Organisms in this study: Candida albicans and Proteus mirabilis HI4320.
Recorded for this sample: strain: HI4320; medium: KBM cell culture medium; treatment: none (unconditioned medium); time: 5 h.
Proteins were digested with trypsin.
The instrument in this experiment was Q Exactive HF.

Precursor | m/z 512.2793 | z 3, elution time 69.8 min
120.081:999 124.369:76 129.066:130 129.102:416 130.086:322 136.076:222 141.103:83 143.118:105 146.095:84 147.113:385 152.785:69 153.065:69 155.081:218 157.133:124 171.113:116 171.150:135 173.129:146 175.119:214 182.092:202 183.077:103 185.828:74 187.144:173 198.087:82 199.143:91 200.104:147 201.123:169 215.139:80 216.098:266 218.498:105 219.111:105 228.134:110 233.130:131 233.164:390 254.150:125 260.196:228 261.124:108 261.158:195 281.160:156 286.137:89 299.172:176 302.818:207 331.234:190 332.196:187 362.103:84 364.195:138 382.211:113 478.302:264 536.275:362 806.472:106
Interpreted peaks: 147.113 y1, 260.196 y2, 331.234 y3, 478.302 y4, 806.472 y7, 200.104 b2, 299.172 b3, 129.102 y1-H2O, 130.086 y1-NH3, 182.092 b2-H2O, 183.077 b2-NH3, 281.160 b3-H2O, 382.211 b4-H2O, 332.196 int(LFA), 120.081 immonium F
Call: QAVTNSQNTLFAIK
Reliability: very high
Modified residues: none
Formula: C67H111N19O22
Precursor mass error: +0.6 ppm
Share of listed intensity explained: 45%
Source protein: Chaperone protein DnaK (dnaK, B4F2V5)
Position in protein: 57-70
Organism: Proteus mirabilis
Neutral mass: 1533.816 Da
Stretches of unproven order: Q1-A2, T4-Q7, N8-L10